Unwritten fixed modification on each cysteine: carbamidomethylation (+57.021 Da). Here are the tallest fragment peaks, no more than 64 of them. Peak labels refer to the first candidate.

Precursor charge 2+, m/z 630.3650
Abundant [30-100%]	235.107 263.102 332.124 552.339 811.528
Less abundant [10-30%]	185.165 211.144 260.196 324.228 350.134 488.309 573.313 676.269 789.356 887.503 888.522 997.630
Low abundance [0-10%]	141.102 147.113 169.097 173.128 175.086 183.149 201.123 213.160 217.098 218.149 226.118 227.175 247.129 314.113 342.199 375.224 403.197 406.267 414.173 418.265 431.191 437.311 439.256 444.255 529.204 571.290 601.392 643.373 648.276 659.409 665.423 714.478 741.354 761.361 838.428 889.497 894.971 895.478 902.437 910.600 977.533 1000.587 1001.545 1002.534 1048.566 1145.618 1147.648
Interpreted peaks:
147.113  y(1)
260.196  y(2)
375.224  y(3)
488.309  y(4)
601.392  y(5)
714.478  y(6)
811.528  y(7)
406.267  y(7) 2+
910.600  y(8)
997.630  y(9)
263.102  b(2)
350.134  b(3)
332.124  b(3)-H2O
431.191  b(4)-H2O
235.107  a(2)
183.149  internal-PL-CO
211.144  internal-PL
227.175  internal-LI
324.228  internal-PLI
437.311  internal-PLII
552.339  internal-PLIID
665.423  internal-PLIIDI
Ranking:
1. DFSVPLIIDIK [0.99]
Intensity explained: 62%
Cleavages seen: 9 of 10
Protein: Multifunctional protein CAD (CAD, P27708)
Protein positions: 1421-1431
Organism: Homo sapiens
Observed mass: 1258.715 Da
Stretches of unproven order: D1-F2

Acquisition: Species of origin: Homo sapiens. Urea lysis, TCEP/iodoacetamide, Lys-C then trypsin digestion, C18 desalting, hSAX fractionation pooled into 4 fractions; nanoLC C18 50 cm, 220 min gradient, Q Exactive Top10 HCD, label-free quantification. Recorded for this sample: strain: NB4; material: cells; medium: RPMI-1640; method: label-free nanoLC-MS/MS, Q Exactive, Top10 HCD. These are HCD spectra.